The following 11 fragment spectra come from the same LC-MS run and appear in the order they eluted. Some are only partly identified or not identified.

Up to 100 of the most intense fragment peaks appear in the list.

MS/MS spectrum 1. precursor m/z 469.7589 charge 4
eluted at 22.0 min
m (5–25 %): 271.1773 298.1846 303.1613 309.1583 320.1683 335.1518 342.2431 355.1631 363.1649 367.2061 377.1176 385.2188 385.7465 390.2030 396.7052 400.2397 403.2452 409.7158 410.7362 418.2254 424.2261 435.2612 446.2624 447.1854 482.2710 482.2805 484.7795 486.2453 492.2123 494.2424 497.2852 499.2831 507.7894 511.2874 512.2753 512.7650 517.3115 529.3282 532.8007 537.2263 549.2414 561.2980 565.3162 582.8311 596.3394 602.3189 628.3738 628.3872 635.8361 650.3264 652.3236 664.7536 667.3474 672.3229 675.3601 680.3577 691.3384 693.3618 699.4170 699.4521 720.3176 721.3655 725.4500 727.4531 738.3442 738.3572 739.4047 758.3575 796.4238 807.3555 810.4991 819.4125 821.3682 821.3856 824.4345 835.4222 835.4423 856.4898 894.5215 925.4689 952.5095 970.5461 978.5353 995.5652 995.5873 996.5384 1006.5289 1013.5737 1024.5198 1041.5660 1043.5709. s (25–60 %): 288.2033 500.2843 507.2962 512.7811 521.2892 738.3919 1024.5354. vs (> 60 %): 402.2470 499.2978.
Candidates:
1. IRTEKVENAPAD[-18.0106]APNIR 0.90
Formula: C80H134N26O26
Precursor neutral mass: 1875.006 Da
Peak identities:
* 402.2470 = y3
* 499.2978 = y4
* 288.2033 = y2
* 738.3919 = y7
* 521.2892 = b9++
* 512.7811 = b9-NH3++
* 1024.5354 = b9-NH3
* 500.2843 = b4
* 835.4423 = y8
* 482.2710 = b4-H2O
* 628.3738 = b5
* 667.3474 = y6
* 271.1773 = y2-NH3
* 385.2188 = y3-NH3
* 699.4521 = a6
* 561.2980 = b10-NH3++
* 650.3264 = y6-NH3
* 418.2254 = y8++
* 721.3655 = y7-NH3
* 1013.5737 = a9
* 680.3577 = b13-H2O++
* 727.4531 = b6
* 1041.5660 = b9
* 856.4898 = b7
* 409.7158 = y8-NH3++

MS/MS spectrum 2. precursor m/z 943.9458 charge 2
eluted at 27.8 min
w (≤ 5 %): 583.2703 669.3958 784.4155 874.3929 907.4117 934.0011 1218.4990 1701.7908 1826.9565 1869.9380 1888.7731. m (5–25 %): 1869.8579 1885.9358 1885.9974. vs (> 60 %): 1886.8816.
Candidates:
1. NAIEKIDNDQYYGQ[+0.9840]SK 0.80
Precursor neutral mass: 1885.877 Da
Peak identities:
* 1886.8816 = precursor
* 669.3958 = b6
* 874.3929 = y7
* 784.4155 = b7
* 1218.4990 = y10
* 583.2703 = y5
* 1701.7908 = y14

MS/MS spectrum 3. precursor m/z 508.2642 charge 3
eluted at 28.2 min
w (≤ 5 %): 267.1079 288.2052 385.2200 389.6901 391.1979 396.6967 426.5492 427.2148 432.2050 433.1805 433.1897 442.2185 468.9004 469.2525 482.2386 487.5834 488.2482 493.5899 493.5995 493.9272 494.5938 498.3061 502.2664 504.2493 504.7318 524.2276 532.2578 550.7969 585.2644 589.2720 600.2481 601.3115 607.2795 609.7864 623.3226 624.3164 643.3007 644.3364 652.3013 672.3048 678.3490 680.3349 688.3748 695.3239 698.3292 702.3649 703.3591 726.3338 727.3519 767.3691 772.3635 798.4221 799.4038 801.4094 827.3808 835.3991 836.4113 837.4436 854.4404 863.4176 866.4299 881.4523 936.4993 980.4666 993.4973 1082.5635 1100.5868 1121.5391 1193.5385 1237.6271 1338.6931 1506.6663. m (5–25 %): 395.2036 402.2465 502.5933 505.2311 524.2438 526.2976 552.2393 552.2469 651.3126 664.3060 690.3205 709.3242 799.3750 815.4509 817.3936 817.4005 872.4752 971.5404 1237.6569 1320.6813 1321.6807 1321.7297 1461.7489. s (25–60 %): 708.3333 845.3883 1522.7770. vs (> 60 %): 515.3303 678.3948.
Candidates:
1. T[-18.0106]TTHEVGHYLNLR 0.30
2. TT[-18.0106]THEVGHYLNLR 0.30
3. TTT[-18.0106]HEVGHYLNLR 0.30
Precursor neutral mass: 1521.771 Da
Peak identities, assuming the first:
* 678.3948 = y5
* 515.3303 = y4
* 708.3333 = b7
* 845.3883 = b8
* 1522.7770 = precursor
* 872.4752 = y7
* 402.2465 = y3
* 1237.6569 = y10
* 971.5404 = y8
* 552.2393 = b5
* 651.3126 = b6
* 815.4509 = y6
* 502.5933 = precursor-NH3+++
* 524.2438 = a5
* 690.3205 = b7-H2O
* 1321.6807 = y11-H2O M+1
* 817.3936 = a8
* 1320.6813 = y11-H2O
* 827.3808 = b8-H2O
* 385.2200 = y3-NH3
* 1121.5391 = b10
* 798.4221 = y6-NH3
* 498.3061 = y4-NH3
* 680.3349 = a7
* 1100.5868 = y9
* 550.7969 = y9++
* 1338.6931 = y11
* 391.1979 = internal YLN
* 504.7318 = b9++
* 267.1079 = internal HE
* 288.2052 = y2
* 609.7864 = b11-NH3++

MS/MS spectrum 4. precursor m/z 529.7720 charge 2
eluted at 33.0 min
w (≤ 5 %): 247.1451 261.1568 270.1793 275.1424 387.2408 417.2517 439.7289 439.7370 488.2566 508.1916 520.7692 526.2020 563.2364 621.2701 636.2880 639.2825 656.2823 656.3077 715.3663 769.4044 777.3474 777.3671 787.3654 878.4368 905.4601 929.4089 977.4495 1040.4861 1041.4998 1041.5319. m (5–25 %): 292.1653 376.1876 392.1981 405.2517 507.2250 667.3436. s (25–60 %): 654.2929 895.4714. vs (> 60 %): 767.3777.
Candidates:
1. YKIFDMGGK 0.99
Formula: C49H75N11O13S
Precursor neutral mass: 1057.529 Da
Peak identities:
* 767.3777 = y7
* 654.2929 = y6
* 895.4714 = y8
* 392.1981 = y4
* 507.2250 = y5
* 292.1653 = b2
* 376.1876 = internal IFD
* 405.2517 = b3
* 667.3436 = b5
* 878.4368 = y8-NH3
* 261.1568 = y3
* 275.1424 = b2-NH3
* 387.2408 = b3-H2O
* 439.7289 = y8-NH3++
* 520.7692 = precursor-H2O++
* 636.2880 = y6-H2O

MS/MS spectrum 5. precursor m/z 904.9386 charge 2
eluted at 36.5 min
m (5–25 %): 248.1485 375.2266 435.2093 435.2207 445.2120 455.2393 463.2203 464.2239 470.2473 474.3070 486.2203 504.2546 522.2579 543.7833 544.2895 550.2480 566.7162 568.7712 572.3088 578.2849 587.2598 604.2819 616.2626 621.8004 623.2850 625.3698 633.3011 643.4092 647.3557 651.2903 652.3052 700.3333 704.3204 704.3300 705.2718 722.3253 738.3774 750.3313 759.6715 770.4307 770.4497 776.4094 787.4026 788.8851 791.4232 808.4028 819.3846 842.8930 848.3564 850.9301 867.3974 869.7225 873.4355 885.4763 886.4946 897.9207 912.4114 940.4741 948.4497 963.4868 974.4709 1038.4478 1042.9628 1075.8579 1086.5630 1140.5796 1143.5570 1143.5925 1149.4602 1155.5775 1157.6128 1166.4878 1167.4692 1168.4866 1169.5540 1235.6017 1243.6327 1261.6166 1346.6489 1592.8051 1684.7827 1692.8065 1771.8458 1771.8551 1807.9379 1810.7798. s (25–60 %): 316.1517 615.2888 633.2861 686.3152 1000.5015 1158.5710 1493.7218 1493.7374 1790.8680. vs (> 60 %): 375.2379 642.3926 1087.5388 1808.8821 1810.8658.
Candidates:
1. SEVFSTASDN[+0.9840]QPAVSIR 0.75
2. SEVFSTASDNQ[+0.9840]PAVSIR 0.25
Precursor neutral mass: 1807.863 Da
Peak identities, assuming the first:
* 1087.5388 = y10
* 642.3926 = y6
* 375.2379 = y3
* 316.1517 = b3
* 1000.5015 = y9
* 1158.5710 = y11
* 1493.7218 = y14
* 633.2861 = b6-H2O
* 885.4763 = y8
* 1346.6489 = y13
* 522.2579 = a5
* 704.3204 = b7-H2O
* 722.3253 = b7
* 474.3070 = y4
* 1167.4692 = b11
* 550.2480 = b5
* 445.2120 = b4-H2O
* 1592.8051 = y15
* 651.2903 = b6
* 463.2203 = b4
* 1149.4602 = b11-H2O
* 770.4497 = y7
* 1140.5796 = y11-H2O
* 621.8004 = y12-NH3++
* 625.3698 = y6-NH3
* 435.2207 = a4

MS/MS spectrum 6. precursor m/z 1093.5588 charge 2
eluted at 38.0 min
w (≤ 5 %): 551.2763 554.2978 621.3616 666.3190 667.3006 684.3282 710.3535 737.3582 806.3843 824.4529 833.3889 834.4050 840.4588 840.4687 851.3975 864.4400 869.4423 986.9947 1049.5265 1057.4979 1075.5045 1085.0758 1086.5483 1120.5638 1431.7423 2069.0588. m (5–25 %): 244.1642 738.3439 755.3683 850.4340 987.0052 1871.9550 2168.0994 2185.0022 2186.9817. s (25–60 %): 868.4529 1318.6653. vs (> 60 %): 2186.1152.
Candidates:
1. VNTPTGNAIPTANAGADYTIPK 0.90
Formula: C95H152N26O33
Precursor neutral mass: 2185.103 Da
Peak identities:
* 2186.1152 = precursor
* 868.4529 = b9
* 1318.6653 = y13
* 850.4340 = b9-H2O
* 1871.9550 = y19
* 755.3683 = b8
* 987.0052 = y20++
* 244.1642 = y2
* 738.3439 = b8-NH3
* 1049.5265 = y10
* 737.3582 = b8-H2O
* 840.4588 = a9
* 666.3190 = b7-H2O
* 621.3616 = y5
* 554.2978 = internal PTGNAI
* 667.3006 = b7-NH3
* 864.4400 = y8
* 1431.7423 = y14
* 684.3282 = b7
* 1120.5638 = y11

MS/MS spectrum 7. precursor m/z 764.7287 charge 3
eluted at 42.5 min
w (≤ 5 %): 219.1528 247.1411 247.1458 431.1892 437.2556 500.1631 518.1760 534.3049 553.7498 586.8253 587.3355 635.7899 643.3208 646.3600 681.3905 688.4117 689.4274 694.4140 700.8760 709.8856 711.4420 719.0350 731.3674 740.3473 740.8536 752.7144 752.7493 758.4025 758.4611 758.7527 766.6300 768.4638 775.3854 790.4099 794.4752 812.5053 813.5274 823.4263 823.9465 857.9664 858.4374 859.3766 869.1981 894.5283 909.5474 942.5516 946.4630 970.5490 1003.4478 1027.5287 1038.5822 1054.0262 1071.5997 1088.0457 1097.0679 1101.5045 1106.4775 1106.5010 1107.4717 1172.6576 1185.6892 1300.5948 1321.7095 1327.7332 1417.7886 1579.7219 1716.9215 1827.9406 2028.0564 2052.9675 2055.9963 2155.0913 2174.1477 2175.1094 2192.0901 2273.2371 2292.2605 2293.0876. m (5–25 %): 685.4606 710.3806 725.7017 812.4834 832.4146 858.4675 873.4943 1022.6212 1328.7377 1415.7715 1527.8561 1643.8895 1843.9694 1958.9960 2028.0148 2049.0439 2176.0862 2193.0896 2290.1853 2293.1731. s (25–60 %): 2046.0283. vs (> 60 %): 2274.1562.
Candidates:
1. LALDKGLTPIYC[+57.0215]NGETLEQR selected as M+1 0.90
Formula: C99H163N27O33S
Precursor neutral mass: 2291.164 Da (M+1 peak)
Peak identities:
* 812.4834 = b8
* 832.4146 = y7
* 1022.6212 = b10
* 1328.7377 = b12-H2O M+1
* 694.4140 = b7-NH3
* 740.8536 = y12++ M+1
* 1327.7332 = b12-H2O
* 646.3600 = y5
* 946.4630 = y8
* 711.4420 = b7
* 909.5474 = b9
* 1054.0262 = y18++
* 740.3473 = y12++
* 1185.6892 = b11
* 553.7498 = y9++
* 775.3854 = y6
* 794.4752 = b8-H2O
* 1106.5010 = y9
* 758.4025 = precursor-H2O+++
* 823.4263 = b15++

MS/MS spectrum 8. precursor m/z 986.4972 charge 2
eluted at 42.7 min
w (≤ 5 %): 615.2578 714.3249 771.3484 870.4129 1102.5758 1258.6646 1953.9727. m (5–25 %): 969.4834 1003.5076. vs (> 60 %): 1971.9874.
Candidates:
1. PQTAGC[+57.0215]VGVVPMQC[+57.0215]LQVK 0.90
Formula: C83H142N24O25S3
Precursor neutral mass: 1970.980 Da
Peak identities:
* 1971.9874 = precursor
* 1003.5076 = y8
* 969.4834 = b10
* 870.4129 = b9
* 1258.6646 = y11
* 714.3249 = b7
* 1102.5758 = y9
* 615.2578 = b6
* 771.3484 = b8

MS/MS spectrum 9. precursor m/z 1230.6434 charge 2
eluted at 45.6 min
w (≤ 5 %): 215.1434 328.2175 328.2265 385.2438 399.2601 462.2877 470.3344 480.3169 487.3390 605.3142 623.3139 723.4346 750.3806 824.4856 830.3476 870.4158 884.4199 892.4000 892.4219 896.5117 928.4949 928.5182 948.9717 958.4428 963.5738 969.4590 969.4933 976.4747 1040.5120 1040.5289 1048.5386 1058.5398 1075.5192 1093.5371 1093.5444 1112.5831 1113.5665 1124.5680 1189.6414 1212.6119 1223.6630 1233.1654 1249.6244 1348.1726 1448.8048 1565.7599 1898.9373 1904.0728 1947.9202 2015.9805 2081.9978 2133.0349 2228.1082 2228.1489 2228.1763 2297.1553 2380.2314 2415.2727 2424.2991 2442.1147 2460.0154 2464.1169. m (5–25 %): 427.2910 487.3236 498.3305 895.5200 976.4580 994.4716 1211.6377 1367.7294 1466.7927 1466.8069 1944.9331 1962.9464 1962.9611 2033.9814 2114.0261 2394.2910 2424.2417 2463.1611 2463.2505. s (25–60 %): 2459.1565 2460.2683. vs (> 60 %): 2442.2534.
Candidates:
1. TLIVAPQTAGC[+57.0215]VGVVPMQC[+47.9847]LQVK 0.80
Precursor neutral mass: 2459.272 Da
Peak identities:
* 2460.2683 = precursor
* 994.4716 = y8
* 1962.9464 = y18
* 487.3236 = y4
* 1466.8069 = b15
* 498.3305 = b5
* 427.2910 = b4
* 1944.9331 = y18-H2O
* 2033.9814 = y19
* 1211.6377 = b12
* 1367.7294 = b14
* 895.5200 = b9
* 2133.0349 = y20
* 2015.9805 = y19-H2O
* 824.4856 = b8
* 1112.5831 = b11
* 470.3344 = a5
* 1249.6244 = y11
* 723.4346 = b7
* 480.3169 = b5-H2O
* 2297.1553 = b22-NH3
* 1093.5371 = y9
* 2228.1082 = y21-H2O
* 1448.8048 = b15-H2O
* 1565.7599 = y14
* 328.2265 = b3

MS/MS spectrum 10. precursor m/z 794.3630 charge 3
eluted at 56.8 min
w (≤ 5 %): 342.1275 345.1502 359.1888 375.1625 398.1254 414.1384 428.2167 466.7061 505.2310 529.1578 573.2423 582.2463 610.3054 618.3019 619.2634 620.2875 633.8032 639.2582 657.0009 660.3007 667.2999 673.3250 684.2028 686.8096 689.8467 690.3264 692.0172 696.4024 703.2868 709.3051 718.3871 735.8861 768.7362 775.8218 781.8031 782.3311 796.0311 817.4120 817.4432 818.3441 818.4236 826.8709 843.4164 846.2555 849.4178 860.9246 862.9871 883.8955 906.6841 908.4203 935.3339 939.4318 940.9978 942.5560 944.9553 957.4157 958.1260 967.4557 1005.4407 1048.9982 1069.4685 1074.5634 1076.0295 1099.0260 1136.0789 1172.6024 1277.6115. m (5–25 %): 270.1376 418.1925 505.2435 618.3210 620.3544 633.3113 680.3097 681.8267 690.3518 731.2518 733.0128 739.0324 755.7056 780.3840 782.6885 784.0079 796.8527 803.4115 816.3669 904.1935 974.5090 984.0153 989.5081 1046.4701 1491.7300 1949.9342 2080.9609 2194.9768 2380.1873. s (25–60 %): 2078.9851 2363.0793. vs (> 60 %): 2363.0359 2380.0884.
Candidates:
1. WDEETDIIN[+0.9840]HYFAQISENR 0.35
2. WDEETDIINHYFAQ[+0.9840]ISENR 0.10
Precursor neutral mass: 2380.067 Da
Peak identities, assuming the first:
* 2194.9768 = y18
* 618.3210 = y5
* 803.4115 = y13++
* 505.2310 = y4
* 818.3441 = b13++
* 619.2634 = b10-NH3++
* 967.4557 = y16-NH3++
* 690.3264 = y11++
* 860.9246 = y14++
* 709.3051 = b11++
* 817.4120 = y7

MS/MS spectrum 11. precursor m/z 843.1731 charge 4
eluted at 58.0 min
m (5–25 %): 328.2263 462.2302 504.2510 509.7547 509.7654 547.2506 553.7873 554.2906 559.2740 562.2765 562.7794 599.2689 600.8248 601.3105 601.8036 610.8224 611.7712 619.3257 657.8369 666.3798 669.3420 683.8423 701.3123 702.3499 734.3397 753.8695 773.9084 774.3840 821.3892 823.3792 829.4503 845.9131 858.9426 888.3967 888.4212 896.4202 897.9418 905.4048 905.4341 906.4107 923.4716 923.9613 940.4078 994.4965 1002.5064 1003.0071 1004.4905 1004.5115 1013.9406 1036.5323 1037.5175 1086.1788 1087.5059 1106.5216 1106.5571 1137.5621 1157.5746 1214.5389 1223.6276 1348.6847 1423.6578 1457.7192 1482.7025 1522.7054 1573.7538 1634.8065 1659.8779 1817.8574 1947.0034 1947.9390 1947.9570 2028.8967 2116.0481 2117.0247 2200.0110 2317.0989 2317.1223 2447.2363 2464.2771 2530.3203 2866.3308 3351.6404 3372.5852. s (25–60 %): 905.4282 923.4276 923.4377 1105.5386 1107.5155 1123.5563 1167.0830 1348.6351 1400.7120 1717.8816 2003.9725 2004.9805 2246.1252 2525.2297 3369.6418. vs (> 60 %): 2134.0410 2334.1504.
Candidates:
1. FREAGNFTISLEGTEGLFSN[+0.9840]GQAIYLYDKK 0.60
2. FREAGNFTISLEGTEGLFSNGQ[+0.9840]AIYLYDKK 0.20
3. FREAGNFTISLEGTEGLFSNGQAIYLYDKK selected as M+1 0.10
Precursor neutral mass: 3368.663 Da
Peak identities, assuming the first:
* 2334.1504 = y21
* 2134.0410 = y19
* 2004.9805 = y18
* 1105.5386 = b10-H2O
* 905.4282 = b8-H2O
* 1717.8816 = y15
* 923.4377 = b8
* 1123.5563 = b10
* 1348.6351 = b12-NH3
* 1400.7120 = y12
* 774.3840 = y13++
* 2116.0481 = y19-H2O
* 2447.2363 = y22
* 1003.0071 = y18++
* 2317.1223 = y21-NH3
* 906.4107 = b8-NH3
* 923.9613 = y16++
* 1106.5216 = b10-NH3
* 2117.0247 = y19-NH3
* 994.4965 = y18-NH3++
* 666.3798 = y5
* 2530.3203 = y23-H2O
* 554.2906 = y14+++
* 1947.9570 = y17
* 462.2302 = b8++
* 562.2765 = b10++
* 1634.8065 = b15-H2O
* 1036.5323 = b9
* 829.4503 = y6
* 509.7547 = b9-H2O++
* 504.2510 = b4
* 753.8695 = b14-NH3++

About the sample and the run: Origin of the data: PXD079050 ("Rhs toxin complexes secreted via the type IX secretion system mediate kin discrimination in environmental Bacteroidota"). Material from Chryseobacterium nematophagum was analysed. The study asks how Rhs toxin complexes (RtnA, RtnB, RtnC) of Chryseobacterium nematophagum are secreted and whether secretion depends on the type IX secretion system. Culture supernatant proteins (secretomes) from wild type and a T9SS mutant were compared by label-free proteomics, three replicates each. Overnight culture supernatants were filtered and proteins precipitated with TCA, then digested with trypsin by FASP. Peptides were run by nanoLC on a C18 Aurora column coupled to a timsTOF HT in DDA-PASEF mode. Experimental condition: material: culture supernatant (secreted proteins); genotype: wild type; time: overnight culture; extract: TCA precipitation. The digestion used trypsin. The peptides were measured on timsTOF HT.